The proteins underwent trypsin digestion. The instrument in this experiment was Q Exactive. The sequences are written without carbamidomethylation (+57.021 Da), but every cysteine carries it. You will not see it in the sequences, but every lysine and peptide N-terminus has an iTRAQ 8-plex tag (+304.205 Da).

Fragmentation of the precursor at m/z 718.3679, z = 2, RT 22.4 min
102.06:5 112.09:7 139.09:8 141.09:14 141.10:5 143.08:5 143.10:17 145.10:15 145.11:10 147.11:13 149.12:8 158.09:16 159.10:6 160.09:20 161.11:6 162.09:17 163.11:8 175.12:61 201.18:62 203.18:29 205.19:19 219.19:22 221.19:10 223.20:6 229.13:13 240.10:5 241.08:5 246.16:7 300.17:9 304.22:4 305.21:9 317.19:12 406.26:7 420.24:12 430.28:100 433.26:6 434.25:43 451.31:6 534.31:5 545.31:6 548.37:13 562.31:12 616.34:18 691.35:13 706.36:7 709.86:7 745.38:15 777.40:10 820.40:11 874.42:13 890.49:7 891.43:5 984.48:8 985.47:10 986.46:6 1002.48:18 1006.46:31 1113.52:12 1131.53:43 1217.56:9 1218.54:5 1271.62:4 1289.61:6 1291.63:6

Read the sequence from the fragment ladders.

Given a precursor m/z of 718.3679 and a charge of 2+, the neutral mass equals 1434.721 Da.

y ladder, starting at 19.018 for water plus a proton, read from the C-terminus:
y1 175.12: +156.10 = R
y2 246.16: +71.04 = A
y3 317.19: +71.03 = A
y4 430.28: +113.09 = L/I
y5 545.31: +115.03 = D
y6 616.34: +71.03 = A
y7 745.38: +129.04 = E
y8 874.42: +129.04 = E
y9 1002.48: +128.06 = Q
Mass difference, last y ion to MH+: 433.25 = E with the terminal +304.21

Reading the b ions from the N-terminus, with a proton (1.007) as the start:
b1 434.25: +433.24 = E with the terminal +304.21
b2 562.31: +128.06 = Q
b3 691.35: +129.04 = E
b4 820.40: +129.05 = E
b5 891.43: +71.03 = A
b6 1006.46: +115.03 = D

EQEEADIAAR matches; calculated mass 1434.726 Da. The steps do not tell L from I, so the letters chosen there are not shown by the ladders.

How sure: near certain, 99%
Marked peaks:
- 102.06: imm. E
- 112.09: imm. R-NH3
- 143.08: internal-AA
- 158.09: y1-NH3+
- 175.12: y1+
- 229.13: y2-NH3+
- 246.16: y2+
- 300.17: y3-NH3+
- 305.21: cleaved tag
- 317.19: y3+
- 406.26: a1+
- 430.28: y4+
- 434.25: b1+
- 534.31: a2+
- 545.31: y5+
- 562.31: b2+
- 616.34: y6+
- 691.35: b3+
- 709.86: prec-NH3++
- 745.38: y7+
- 820.40: b4+
- 874.42: y8+
- 891.43: b5+
- 984.48: y9-H2O+
- 985.47: y9-NH3+
- 1002.48: y9+
- 1006.46: b6+